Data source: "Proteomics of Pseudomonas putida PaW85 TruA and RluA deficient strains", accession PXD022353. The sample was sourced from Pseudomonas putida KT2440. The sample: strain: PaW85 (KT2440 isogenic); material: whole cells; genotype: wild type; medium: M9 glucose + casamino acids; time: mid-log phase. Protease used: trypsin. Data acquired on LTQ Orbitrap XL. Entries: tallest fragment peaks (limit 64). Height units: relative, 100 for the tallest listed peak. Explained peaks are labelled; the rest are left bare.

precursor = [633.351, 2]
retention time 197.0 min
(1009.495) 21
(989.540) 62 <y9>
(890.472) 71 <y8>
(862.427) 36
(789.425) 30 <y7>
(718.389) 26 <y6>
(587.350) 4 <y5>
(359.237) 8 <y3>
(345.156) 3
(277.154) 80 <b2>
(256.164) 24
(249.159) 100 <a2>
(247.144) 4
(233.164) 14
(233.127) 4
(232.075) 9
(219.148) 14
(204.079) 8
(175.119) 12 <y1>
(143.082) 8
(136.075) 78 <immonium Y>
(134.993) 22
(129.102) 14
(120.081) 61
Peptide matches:
1) YLVTAMIDLAR (99%)
Modified residues: none
Molecular formula: C57H96N14O16S
Monoisotopic mass: 1264.6849 Da
Intensity explained: 66%
Protein match: Acetyltransferase, GNAT family (PP_0830, Q88PM0)
Location: 95-105
Species: Pseudomonas putida
Residues whose order the peaks leave open: Y1-L2, I7-D8, L9-A10